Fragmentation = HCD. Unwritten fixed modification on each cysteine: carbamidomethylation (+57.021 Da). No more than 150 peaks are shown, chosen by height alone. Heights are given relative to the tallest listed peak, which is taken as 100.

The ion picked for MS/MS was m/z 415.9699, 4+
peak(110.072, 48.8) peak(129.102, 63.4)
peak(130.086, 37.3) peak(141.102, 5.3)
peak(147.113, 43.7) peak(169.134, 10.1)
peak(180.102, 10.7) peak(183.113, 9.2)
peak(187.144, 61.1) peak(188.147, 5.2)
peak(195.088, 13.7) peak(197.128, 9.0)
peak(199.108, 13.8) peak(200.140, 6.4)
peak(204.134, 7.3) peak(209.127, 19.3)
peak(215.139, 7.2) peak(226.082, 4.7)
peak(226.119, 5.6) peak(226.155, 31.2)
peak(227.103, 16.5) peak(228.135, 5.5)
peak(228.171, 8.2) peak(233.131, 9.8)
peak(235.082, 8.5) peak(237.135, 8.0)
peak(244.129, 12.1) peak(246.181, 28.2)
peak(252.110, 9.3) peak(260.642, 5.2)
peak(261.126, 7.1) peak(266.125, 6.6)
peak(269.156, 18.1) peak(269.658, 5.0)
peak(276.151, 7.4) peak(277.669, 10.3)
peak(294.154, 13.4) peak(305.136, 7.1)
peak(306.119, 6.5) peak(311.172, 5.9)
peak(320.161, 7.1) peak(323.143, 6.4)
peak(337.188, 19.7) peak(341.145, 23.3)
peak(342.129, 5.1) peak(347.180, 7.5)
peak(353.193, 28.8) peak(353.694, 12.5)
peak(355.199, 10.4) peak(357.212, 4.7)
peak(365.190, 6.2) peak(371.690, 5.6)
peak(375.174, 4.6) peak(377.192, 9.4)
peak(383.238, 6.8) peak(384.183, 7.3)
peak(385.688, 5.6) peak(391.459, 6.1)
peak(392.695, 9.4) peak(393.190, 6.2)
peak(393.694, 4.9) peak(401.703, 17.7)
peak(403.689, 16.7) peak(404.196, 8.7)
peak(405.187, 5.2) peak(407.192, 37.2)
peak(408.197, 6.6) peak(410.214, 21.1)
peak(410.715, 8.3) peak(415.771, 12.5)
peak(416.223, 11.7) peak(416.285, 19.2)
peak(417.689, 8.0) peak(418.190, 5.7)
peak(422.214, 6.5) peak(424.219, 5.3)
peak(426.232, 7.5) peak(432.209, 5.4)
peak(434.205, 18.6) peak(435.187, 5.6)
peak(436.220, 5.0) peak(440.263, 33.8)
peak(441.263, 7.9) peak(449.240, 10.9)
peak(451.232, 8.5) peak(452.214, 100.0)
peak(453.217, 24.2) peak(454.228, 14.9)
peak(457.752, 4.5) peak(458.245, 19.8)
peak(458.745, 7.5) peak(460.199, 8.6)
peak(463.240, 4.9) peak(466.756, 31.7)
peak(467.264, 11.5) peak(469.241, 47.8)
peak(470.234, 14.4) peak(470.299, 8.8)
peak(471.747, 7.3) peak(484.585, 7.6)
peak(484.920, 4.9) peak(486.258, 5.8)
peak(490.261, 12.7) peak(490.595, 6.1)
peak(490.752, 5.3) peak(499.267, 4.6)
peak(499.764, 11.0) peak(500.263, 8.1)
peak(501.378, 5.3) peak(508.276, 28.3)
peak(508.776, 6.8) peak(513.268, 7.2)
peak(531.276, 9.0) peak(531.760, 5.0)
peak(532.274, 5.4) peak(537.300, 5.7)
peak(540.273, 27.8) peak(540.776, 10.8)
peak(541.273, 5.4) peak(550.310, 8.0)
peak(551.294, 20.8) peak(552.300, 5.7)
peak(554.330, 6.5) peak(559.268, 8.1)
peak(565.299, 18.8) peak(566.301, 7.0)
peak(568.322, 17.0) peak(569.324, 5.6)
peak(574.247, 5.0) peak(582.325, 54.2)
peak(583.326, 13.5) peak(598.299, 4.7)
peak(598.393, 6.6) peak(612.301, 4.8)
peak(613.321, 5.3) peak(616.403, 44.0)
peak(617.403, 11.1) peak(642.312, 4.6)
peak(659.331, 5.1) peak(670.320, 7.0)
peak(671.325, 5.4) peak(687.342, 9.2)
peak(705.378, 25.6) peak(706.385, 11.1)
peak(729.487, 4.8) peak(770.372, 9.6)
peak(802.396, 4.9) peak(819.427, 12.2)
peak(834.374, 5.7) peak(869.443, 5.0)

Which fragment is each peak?
110.072 = H immonium; 129.102 = y1-H2O; 130.086 = y1-NH3; 147.113 = y1; 195.088 = int(GH); 199.108 = int(PE-CO); 200.140 = int(NI-CO); 209.127 = b2-NH3; 226.119 = b4-H2O(2+); 226.155 = b2; 227.103 = int(PE); 228.135 = int(NI); 228.171 = y2-H2O; 233.131 = int(IM(ox)-CO); 237.135 = int(HV); 246.181 = y2; 252.110 = int(NH); 261.126 = int(IM(ox)); 266.125 = int(HQ); 276.151 = y5-NH3(2+); 294.154 = int(GHV); 323.143 = int(HQG); 337.188 = b3-H2O; 341.145 = int(PEN); 353.193 = y6(2+); 353.694 = y6(2+) isotope; 355.199 = b3; 383.238 = y3; 401.703 = y7-NH3(2+); 410.214 = y7(2+); 410.715 = y7(2+) isotope; 422.214 = int(QGHV); 440.263 = y4; 441.263 = y4 isotope; 451.232 = b4-H2O; 452.214 = b4-NH3; 453.217 = b4-NH3 isotope; 454.228 = int(PENI); 458.245 = y8-NH3(2+); 458.745 = y8-NH3(2+) isotope; 466.756 = y8(2+); 469.241 = b4; 470.234 = b8-NH3(2+); 508.276 = y9-CH4SO(2+); 508.776 = y9-CH4SO(2+) isotope; 531.760 = y9-NH3(2+); 540.273 = y9(2+); 540.776 = y9(2+) isotope; 541.273 = y9(2+) 2nd isotope; 551.294 = y5-NH3; 552.300 = y5-NH3 isotope; 554.330 = a5; 565.299 = b5-NH3; 566.301 = b5-NH3 isotope; 568.322 = y5; 569.324 = y5 isotope; 582.325 = b5; 583.326 = b5 isotope; 705.378 = y6; 706.385 = y6 isotope; 802.396 = y7-NH3; 819.427 = y7

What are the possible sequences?
KPENIM(ox)LNHQGHVK (99%)

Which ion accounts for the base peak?
For m/z 452.214, the assignment is b4-NH3: the first 4 residues (KPEN), charge 1+ after loss of ammonia.

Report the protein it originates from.
Ribosomal protein S6 kinase beta-1 (RPS6KB1, P23443), residues 220 to 233.